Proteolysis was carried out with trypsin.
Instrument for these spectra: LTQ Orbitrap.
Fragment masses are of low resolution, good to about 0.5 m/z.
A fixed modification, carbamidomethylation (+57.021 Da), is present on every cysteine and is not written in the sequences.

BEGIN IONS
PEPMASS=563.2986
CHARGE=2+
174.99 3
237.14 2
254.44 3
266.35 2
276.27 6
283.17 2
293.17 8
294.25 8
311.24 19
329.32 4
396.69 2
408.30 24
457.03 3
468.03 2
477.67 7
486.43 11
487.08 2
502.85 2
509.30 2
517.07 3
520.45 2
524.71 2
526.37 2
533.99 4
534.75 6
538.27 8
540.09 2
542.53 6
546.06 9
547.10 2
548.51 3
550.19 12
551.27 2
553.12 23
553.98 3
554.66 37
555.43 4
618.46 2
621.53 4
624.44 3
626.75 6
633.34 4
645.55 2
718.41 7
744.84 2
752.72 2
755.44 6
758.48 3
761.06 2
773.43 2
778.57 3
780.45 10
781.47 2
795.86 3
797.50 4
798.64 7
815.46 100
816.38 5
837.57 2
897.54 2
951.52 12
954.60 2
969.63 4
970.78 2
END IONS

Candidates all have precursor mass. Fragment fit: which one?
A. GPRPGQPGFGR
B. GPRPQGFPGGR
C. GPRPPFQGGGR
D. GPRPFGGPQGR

Result: C, GPRPPFQGGGR. Matched ions (b and y): 8 for A, 9 for B, 12 for C and 10 for D.

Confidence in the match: very strong
Labelled peaks:
718.41 → y7
815.46 → y8
486.43 → y9^2
311.24 → b3
408.30 → b4
780.45 → b7
951.52 → b10
293.17 → b3-18
294.25 → b3-17
283.17 → a3
624.44 → a6
554.66 → precursor-18^2
781.47 → b7 iso1
816.38 → y8 iso1